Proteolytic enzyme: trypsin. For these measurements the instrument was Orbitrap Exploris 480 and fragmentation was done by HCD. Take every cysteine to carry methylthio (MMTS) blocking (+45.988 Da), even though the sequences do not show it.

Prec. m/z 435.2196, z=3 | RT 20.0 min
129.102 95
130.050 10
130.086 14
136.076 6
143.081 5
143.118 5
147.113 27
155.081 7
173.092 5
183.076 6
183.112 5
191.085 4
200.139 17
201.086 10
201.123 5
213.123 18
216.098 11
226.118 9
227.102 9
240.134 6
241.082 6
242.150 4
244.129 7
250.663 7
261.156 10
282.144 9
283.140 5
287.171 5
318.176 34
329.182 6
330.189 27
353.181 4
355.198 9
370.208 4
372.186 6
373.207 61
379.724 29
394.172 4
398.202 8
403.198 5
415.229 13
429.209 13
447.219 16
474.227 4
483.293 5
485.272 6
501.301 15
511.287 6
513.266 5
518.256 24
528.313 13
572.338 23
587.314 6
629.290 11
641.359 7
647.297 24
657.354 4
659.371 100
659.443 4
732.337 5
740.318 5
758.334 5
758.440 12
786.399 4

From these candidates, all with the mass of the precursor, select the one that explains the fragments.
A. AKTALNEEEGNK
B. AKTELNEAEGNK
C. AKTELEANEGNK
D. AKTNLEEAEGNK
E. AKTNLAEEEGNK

AKTNLEEAEGNK, option D. Totals of matched b and y ions: 5 for A, 10 for B, 5 for C, 12 for D and 7 for E.

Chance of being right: 99%
Assigned peaks:
  129.102 y1-H2O
  318.176 y3
  147.113 y1
  518.256 y5
  647.297 y6
  200.139 b2
  447.219 y4
  130.086 y1-NH3
  429.209 y4-H2O
  528.313 b5
  415.229 b4
  629.290 y6-H2O
  261.156 y2
  398.202 b4-NH3
  244.129 y2-NH3
  511.287 b5-NH3
  329.182 b6^2+
  758.334 y7-H2O
  183.112 b2-NH3
  657.354 b6
  786.399 b7